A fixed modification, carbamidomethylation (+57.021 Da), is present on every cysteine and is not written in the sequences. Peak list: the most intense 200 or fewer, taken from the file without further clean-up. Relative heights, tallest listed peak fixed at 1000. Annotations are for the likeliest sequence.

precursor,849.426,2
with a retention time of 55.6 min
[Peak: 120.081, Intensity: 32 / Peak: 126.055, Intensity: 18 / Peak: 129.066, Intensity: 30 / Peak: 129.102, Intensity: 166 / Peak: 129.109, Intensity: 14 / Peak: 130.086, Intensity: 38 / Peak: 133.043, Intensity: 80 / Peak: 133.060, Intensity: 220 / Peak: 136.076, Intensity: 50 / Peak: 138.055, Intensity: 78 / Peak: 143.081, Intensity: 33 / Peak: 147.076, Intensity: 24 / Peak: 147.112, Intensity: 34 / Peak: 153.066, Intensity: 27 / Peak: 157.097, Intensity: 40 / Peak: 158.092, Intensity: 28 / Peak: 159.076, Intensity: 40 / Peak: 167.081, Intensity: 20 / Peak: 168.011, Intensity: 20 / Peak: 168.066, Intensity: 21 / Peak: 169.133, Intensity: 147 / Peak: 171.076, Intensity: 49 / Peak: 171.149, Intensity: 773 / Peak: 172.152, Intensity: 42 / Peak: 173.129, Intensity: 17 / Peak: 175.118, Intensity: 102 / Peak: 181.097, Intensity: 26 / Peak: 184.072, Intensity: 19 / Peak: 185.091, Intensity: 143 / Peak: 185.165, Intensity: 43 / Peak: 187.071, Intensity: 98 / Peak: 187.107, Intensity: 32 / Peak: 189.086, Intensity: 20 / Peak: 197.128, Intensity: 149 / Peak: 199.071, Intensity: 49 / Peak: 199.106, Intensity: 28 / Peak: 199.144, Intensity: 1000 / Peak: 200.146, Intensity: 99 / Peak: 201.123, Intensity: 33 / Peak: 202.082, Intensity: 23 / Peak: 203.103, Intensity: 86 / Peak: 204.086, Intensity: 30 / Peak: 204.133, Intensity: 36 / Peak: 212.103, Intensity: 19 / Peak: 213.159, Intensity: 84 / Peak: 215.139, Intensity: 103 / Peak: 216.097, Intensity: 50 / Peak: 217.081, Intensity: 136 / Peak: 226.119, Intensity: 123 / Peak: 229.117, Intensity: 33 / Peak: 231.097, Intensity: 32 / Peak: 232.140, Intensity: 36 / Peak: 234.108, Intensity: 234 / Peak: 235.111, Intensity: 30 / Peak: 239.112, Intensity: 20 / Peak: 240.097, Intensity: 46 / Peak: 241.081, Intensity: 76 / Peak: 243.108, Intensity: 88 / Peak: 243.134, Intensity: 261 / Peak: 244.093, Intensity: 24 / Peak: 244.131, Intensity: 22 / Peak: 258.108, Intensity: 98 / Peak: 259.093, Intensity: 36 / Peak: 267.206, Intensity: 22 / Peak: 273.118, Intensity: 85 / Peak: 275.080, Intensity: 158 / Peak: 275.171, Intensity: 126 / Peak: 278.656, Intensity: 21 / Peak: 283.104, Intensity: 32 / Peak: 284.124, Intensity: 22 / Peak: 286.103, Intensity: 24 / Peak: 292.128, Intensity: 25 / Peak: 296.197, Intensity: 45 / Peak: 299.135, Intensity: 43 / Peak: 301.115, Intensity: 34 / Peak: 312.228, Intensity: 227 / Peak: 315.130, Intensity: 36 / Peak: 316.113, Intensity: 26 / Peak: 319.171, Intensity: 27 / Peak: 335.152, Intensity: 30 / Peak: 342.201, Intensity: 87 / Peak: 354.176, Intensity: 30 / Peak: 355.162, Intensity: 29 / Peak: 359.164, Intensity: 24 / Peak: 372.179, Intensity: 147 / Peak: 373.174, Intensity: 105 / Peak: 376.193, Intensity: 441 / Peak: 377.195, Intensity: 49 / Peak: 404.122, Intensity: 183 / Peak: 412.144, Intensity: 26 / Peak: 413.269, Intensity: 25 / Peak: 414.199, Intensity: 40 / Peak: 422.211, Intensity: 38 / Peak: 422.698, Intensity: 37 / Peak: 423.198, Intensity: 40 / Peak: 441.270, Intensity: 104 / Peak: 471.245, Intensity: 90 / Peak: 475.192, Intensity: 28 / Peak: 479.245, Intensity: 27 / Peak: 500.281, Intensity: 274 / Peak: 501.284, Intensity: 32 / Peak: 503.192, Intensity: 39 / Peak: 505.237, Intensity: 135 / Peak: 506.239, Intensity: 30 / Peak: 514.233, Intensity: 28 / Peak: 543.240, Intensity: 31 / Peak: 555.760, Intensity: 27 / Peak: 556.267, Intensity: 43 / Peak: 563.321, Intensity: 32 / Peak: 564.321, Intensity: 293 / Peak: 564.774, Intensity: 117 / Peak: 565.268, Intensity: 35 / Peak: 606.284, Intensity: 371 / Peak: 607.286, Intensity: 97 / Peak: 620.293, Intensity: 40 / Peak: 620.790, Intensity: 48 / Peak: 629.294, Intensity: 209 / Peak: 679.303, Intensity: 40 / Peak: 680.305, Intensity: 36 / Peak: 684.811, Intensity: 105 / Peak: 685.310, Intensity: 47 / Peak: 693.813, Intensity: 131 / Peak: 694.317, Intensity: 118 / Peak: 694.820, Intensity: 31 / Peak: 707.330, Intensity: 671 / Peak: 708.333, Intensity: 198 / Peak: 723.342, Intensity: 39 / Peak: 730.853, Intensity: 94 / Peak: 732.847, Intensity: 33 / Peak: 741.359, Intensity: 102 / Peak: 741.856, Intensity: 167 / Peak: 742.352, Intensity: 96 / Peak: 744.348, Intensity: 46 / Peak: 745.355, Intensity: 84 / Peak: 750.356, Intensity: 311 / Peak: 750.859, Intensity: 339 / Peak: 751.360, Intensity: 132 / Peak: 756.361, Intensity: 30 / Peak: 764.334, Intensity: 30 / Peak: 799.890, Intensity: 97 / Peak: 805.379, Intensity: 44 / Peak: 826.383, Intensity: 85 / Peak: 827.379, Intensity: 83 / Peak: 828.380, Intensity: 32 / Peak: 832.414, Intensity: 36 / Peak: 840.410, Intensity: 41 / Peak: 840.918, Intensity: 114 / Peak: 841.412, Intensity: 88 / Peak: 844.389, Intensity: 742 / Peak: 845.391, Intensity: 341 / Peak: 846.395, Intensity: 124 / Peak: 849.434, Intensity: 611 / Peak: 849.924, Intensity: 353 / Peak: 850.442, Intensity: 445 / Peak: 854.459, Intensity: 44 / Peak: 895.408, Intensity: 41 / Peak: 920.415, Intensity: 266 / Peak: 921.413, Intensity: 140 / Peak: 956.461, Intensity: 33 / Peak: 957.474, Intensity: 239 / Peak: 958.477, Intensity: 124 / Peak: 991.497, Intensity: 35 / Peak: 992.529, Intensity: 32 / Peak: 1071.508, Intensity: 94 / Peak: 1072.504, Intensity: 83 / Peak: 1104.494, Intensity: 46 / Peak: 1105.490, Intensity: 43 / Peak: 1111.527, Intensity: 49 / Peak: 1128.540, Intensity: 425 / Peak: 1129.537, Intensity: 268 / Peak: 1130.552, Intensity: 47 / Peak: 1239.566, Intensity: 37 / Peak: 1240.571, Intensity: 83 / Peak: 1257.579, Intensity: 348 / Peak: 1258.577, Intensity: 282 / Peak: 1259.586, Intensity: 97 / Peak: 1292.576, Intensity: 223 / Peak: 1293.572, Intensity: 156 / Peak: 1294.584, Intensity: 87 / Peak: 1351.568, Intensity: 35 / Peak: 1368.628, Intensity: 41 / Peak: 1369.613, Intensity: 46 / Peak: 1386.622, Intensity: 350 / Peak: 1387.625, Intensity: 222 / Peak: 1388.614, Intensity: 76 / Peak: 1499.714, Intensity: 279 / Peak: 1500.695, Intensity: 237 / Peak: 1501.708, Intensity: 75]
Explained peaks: 175.118 [y1+ +R], 232.140 [y2+ +G], 319.171 [y3+ +S], 376.193 [y4+ +G], 505.237 [y5+ +E], 606.284 [y6+ +T], 707.330 [y7+ +T], 844.389 [y8+ +H], 422.698 [y8++], 957.474 [y9+ +L], 479.245 [y9++], 1071.508 [y10+ +N], 1128.540 [y11+ +G], 564.774 [y11++], 1257.579 [y12+ +E], 629.294 [y12++], 1386.622 [y13+ +E], 693.813 [y13++], 1499.714 [y14+ +L], 750.356 [y14++], 799.890 [y15++ +V], 199.144 [b2+ +VV], 312.228 [b3+ +L], 441.270 [b4+ +E], 854.459 [b8+], 158.092 [y1-NH3+], 359.164 [y4-NH3+], 826.383 [y8-H2O+], 1239.566 [y12-H2O+], 620.293 [y12-H2O++], 684.811 [y13-H2O++], 171.149 [a2+], 840.918 [precursor-NH3++], 159.076 [EG-CO internal], 184.072 [GSG-H2O internal], 185.091 [TT-H2O internal], 185.165 [VL-CO internal], 187.071 [EG internal], 202.082 [GSG internal], 203.103 [TT internal], 213.159 [VL internal], 215.139 [LE-CO internal], 231.097 [TE internal], 239.112 [HT internal], 241.081 [EE-H2O internal], 243.134 [LE internal], 259.093 [EE internal], 283.104 [EGN-H2O internal], 301.115 [EGN internal], 316.113 [EEG internal], 342.201 [VLE internal], 372.179 [LEE internal], 414.199 [EGNL internal], 422.211 [GNLH internal], 471.245 [VLEE internal], 172.152 [a2+ M+1], 200.146 [b2+ M+1], 377.195 [y4+ M+1], 423.198 [y8++ M+1], 506.239 [y5+ M+1], 607.286 [y6+ M+1], 620.790 [y12-H2O++ M+1], 685.310 [y13-H2O++ M+1], 694.317 [y13++ M+1], 694.820 [y13++ M+2], 708.333 [y7+ M+1], 750.859 [y14++ M+1], 751.360 [y14++ M+2], 827.379 [y8-H2O+ M+1], 828.380 [y8-H2O+ M+2], 841.412 [precursor-NH3++ M+1], 845.391 [y8+ M+1], 846.395 [y8+ M+2], 958.477 [y9+ M+1], 1072.504 [y10+ M+1], 1129.537 [y11+ M+1], 1258.577 [y12+ M+1], 1259.586 [y12+ M+2], 1387.625 [y13+ M+1]
Peptide call: VVLEEGNLHTTEGSGR
Posterior probability: 0.99
PTMs: none
Matched intensity: 59%
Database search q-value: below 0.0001
Observed mass: 1696.837 Da
Residues whose order the peaks leave open: none

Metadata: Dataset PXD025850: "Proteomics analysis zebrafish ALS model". Sample source (organism): Danio rerio. Enzyme: trypsin. Measured on Q Exactive.